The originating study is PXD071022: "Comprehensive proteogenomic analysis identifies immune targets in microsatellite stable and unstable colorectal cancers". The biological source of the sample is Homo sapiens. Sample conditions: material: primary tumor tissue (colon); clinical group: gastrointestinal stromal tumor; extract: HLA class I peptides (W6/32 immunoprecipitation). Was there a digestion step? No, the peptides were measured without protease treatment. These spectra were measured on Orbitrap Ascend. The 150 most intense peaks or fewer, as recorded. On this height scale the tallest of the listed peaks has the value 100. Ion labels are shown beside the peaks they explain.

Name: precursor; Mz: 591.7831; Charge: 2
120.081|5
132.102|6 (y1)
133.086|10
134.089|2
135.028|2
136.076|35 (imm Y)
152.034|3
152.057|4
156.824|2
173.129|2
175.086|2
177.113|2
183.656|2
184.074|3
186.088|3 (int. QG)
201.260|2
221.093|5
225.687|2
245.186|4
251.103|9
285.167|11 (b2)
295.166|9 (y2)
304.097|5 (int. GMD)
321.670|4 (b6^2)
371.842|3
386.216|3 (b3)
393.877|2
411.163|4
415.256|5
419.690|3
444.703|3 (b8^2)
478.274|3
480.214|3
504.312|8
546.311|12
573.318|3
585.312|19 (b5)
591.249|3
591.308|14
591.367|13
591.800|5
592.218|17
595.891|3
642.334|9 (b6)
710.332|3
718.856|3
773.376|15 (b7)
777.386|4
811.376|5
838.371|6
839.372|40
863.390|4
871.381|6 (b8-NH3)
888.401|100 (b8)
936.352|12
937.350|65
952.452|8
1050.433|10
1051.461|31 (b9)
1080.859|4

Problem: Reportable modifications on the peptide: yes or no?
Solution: None.

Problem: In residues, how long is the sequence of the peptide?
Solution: A total of 10 residues.

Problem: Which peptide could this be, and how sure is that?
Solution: RQTAQGMDYL (prob. 99%)